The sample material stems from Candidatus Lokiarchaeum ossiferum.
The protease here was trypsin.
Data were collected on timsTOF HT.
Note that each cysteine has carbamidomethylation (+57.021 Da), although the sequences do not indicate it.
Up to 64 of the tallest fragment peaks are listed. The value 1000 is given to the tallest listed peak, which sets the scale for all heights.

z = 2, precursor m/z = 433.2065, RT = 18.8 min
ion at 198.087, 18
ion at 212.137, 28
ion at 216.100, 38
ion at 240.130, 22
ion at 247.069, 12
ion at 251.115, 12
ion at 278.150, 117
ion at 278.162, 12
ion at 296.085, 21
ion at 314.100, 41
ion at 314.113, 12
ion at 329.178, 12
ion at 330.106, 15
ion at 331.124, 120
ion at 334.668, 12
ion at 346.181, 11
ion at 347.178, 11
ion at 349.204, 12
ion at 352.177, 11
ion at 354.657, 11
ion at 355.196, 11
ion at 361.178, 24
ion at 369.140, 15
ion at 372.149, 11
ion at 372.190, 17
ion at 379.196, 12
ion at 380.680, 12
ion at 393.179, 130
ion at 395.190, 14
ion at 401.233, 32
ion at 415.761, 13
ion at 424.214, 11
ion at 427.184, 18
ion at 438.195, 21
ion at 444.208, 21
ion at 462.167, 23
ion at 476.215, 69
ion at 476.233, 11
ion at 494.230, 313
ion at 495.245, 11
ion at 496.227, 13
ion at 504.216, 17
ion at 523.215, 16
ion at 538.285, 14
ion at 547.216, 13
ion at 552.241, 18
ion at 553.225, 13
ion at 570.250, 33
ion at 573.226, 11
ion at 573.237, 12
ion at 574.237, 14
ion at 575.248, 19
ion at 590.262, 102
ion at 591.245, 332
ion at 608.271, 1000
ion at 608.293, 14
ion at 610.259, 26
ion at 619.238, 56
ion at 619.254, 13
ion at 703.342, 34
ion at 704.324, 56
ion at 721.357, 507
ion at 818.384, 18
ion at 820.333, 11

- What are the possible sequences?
  * GSLNTDMK, probability 0.99

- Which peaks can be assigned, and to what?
  int. NT-H2O 198.09; int. NT 216.10; b3-H2O 240.13; y2 278.15; int. NTD 331.12; y6-H2O²⁺ 352.18; y6²⁺ 361.18; b4 372.19; y3 393.18; int. LNTD 444.21; int. NTDM 462.17; y4-H2O 476.22; y4 494.23; b6-H2O 570.25; y5-H2O 590.26; y5-NH3 591.25; y5 608.27; y6-H2O 703.34; y6-NH3 704.32; y6 721.36

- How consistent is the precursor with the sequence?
  Theory gives m/z 433.2078; the error is then -3.1 ppm.

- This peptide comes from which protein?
  Tubulin-like protein CetZ (NEF87_000709, A0ABY6HLN9), residues 243 to 250.

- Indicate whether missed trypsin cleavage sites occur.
  Zero missed sites.

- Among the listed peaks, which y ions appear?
  y2, y3, y4, y5 and y6.